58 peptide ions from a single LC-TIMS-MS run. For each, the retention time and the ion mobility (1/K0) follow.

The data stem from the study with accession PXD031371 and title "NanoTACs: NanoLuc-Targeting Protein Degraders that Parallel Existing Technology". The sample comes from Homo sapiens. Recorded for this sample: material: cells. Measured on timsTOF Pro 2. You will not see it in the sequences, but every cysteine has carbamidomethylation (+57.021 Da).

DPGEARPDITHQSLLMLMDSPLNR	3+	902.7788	99.4	1.010
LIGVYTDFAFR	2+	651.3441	95.5	0.945
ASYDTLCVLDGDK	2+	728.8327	75.1	0.963
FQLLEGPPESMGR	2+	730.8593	83.4	0.962
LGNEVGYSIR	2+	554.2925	53.5	0.840
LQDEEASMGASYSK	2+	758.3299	47.4	0.951
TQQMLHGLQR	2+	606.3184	40.1	0.921
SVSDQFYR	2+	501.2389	47.4	0.804
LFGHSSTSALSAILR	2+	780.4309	86.1	1.034
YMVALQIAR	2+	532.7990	73.4	0.853
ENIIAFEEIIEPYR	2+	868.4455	104.9	1.056
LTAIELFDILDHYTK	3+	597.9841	110.6	0.859
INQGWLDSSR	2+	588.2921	55.1	0.876
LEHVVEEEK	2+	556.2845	14.2	0.855
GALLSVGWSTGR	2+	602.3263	79.6	0.886
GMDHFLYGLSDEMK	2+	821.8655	89.4	1.084
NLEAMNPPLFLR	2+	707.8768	94.3	0.959
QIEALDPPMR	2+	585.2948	62.3	0.876
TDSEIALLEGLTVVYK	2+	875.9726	108.1	1.087
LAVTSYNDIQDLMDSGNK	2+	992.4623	93.3	1.150
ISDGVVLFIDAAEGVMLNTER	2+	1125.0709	118.2	1.237
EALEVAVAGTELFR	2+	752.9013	96.2	0.997
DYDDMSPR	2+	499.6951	42.9	0.794
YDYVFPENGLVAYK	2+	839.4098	92.6	1.061
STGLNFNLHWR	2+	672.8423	79.5	0.971
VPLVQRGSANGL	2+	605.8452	83.7	0.894
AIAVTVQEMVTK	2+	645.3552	73.4	0.925
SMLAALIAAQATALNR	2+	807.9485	105.0	1.112
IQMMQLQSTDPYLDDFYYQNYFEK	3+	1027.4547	108.9	1.101
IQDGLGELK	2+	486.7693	53.0	0.812
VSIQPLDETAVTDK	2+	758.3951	69.7	0.999
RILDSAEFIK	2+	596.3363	64.2	0.914
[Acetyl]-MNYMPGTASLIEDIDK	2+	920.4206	110.6	1.099
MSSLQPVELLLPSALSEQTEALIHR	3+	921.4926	110.4	1.138
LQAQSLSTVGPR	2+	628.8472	51.8	0.907
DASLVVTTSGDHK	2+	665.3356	40.7	0.954
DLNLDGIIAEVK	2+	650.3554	102.1	0.966
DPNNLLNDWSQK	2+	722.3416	80.3	0.973
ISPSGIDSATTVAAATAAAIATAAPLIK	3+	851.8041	115.0	1.098
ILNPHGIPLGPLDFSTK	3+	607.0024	93.3	0.830
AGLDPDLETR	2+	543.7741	53.5	0.848
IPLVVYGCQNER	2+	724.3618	67.2	0.983
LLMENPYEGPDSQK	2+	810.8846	66.5	1.001
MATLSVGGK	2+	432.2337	43.0	0.750
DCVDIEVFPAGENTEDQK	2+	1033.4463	82.8	1.138
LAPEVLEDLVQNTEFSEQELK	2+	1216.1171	108.7	1.288
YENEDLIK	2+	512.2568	46.6	0.851
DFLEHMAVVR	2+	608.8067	75.1	0.899
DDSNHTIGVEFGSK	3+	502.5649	54.5	0.783
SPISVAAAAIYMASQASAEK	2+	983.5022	108.0	1.250
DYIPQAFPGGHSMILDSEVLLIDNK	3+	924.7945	106.8	1.000
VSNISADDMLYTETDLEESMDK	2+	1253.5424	98.4	1.283
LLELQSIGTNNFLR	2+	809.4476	97.3	1.017
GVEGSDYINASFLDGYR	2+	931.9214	94.0	1.072
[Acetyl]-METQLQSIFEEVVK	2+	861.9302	118.1	1.086
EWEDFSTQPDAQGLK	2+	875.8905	76.5	1.053
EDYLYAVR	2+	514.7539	62.2	0.842
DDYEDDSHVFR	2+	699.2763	51.7	0.950